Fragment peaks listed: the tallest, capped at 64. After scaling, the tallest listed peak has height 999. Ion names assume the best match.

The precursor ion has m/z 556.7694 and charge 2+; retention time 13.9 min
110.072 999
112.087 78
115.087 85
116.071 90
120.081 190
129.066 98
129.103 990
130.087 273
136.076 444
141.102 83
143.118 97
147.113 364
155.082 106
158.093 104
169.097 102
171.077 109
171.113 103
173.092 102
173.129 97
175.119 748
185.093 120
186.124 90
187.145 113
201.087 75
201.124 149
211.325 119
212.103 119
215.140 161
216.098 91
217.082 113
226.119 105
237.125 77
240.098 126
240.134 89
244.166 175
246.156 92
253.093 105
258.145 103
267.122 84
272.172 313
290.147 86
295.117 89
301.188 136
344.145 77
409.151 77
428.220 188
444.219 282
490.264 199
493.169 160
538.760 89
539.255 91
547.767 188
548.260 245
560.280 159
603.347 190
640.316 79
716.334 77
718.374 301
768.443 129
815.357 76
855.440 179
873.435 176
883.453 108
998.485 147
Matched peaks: 175.12 y1, 290.15 y2, 490.26 y4, 603.35 y5, 718.37 y6, 855.44 y7, 428.22 y7^2, 158.09 y1-NH3, 240.10 b2-H2O, 493.17 b4-NH3, 547.77 precursor-H2O^2, 548.26 precursor-NH3^2, 110.07 Imm-H, 112.09 Imm-R-NH3
First choice: QEHDISLDR (0.99)
Modified residues: none
Calculated monoisotopic mass: 1111.5258 Da
Precursor error: -1.4 ppm
Explained intensity: 34%
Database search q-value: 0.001
Source protein: Symplekin (SYMPK, Q92797)
Position in protein: 207-215
Taxon: Homo sapiens
Order not shown by the fragments: Q1-E2, S6-L7

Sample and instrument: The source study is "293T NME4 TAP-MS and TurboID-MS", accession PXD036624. The analysed material came from Homo sapiens. Sample details: strain: HEK293T; material: cells; treatment: bait: NME4. Proteolytic enzyme: trypsin. The spectra come from Q Exactive HF, and fragmentation was by HCD.